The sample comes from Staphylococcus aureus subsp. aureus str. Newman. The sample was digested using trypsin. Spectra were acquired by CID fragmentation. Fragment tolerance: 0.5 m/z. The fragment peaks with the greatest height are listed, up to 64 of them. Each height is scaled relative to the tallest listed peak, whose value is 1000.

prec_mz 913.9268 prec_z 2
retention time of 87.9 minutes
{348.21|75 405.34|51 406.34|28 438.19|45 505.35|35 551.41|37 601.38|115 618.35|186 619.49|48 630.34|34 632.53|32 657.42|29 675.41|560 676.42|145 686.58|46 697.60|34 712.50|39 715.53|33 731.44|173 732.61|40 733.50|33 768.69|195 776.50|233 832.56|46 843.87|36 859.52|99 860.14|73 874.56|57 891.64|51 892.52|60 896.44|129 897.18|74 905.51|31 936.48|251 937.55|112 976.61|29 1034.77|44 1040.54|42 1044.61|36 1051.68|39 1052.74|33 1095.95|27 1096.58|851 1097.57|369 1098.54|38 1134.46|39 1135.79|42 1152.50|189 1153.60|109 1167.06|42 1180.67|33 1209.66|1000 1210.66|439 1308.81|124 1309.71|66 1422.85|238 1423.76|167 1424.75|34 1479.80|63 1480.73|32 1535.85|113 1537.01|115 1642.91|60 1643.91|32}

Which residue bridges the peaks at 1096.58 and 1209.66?
The gap is 113.08, which matches leucine or isoleucine (L/I), residue mass 113.08.

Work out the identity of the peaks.
1209.66 (y9); 1096.58 (y8); 675.41 (y5); 1210.66 (y9 isotope); 1097.57 (y8 isotope); 936.48 (y7); 1422.85 (y11); 776.50 (y6); 768.69 (y12++); 1152.50 (b9); 618.35 (b5); 731.44 (b6); 1423.76 (y11 isotope); 676.42 (y5 isotope); 1308.81 (y10); 601.38 (b5-NH3); 1537.01 (y12 isotope); 1535.85 (y12); 937.55 (y7 isotope); 1153.60 (b9 isotope); 348.21 (y2); 1309.71 (y10 isotope); 1479.80 (b12); 1642.91 (b13); 874.56 (b7-NH3); 891.64 (b7); 405.34 (b3); 619.49 (b5 isotope); 832.56 (y13++); 732.61 (b6 isotope); 1051.68 (b8); 1480.73 (b12 isotope); 1643.91 (b13 isotope); 657.42 (y5-H2O)

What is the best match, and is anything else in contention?
YQINVLC(cam)C(cam)TPTEYR(+10)
Confidence: 0.99

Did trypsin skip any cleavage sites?
It has none.

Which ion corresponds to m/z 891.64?
The ion b7 accounts for m/z 891.64: the first 7 residues (YQINVLC), charge 1+.

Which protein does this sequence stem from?
Putative long chain fatty acid-CoA ligase VraA (NWMN_2506, A0A0H3KAL4), residues 267 to 280.

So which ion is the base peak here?
The peak at m/z 1209.66 is the ion y9, which here means the last 9 residues (LCCTPTEYR), charge 1+.